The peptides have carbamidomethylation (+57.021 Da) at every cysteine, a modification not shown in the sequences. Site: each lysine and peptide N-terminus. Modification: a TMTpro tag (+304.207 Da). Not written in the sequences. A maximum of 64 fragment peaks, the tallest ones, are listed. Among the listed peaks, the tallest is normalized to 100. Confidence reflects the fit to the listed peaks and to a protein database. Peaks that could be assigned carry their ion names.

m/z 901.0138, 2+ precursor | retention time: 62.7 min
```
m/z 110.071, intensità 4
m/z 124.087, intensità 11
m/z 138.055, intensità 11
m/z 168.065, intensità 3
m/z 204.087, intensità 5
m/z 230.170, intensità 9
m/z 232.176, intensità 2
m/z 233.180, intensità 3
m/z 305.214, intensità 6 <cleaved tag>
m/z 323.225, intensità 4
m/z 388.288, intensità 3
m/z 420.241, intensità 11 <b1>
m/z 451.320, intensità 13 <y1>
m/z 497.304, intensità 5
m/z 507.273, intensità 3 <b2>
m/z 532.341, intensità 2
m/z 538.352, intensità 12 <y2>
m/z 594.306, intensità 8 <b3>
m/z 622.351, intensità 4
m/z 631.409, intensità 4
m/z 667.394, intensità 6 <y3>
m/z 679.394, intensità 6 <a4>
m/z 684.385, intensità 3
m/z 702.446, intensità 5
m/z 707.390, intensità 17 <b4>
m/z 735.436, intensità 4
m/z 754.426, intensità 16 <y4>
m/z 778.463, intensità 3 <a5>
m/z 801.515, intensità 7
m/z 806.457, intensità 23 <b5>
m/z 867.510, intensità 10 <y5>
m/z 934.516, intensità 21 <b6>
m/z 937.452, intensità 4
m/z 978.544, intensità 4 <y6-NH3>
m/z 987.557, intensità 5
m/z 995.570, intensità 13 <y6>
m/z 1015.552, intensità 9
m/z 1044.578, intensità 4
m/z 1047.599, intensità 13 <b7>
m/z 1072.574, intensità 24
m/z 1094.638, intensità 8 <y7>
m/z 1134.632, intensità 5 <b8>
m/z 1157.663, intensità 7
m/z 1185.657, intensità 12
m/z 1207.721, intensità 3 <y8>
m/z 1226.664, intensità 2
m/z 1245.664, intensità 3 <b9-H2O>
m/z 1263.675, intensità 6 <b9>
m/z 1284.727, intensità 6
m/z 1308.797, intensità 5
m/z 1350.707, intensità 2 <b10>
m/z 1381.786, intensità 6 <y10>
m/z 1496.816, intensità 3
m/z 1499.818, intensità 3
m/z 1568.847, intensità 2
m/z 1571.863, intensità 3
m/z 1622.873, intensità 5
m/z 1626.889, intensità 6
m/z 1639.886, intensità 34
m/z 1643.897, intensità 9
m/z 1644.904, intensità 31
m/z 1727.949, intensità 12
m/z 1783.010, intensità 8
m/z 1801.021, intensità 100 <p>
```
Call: DSSLVQLSESK
Certainty: 0.99
Lower-ranked matches: none
Formula: C65[13C]14H135N15[15N]4O27
Monoisotopic mass: 1800.0126 Da
Backbone bonds with an ion: 10 of 10
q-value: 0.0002
Protein's organism: Rattus norvegicus
Observed mass: 1800.013 Da

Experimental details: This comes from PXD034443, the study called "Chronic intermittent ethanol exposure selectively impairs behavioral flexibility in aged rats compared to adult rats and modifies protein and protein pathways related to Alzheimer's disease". The analysed material came from Rattus norvegicus. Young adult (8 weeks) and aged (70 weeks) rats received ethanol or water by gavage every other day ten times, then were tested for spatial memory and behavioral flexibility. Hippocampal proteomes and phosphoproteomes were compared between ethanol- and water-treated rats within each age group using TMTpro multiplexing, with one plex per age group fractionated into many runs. Experimental condition: material: hippocampus; time: young adult (8 weeks old at start); tmt mix: ethanol gavage and water gavage rats; fraction: 24. Proteins were cut into peptides with trypsin. Acquired on Q Exactive HF.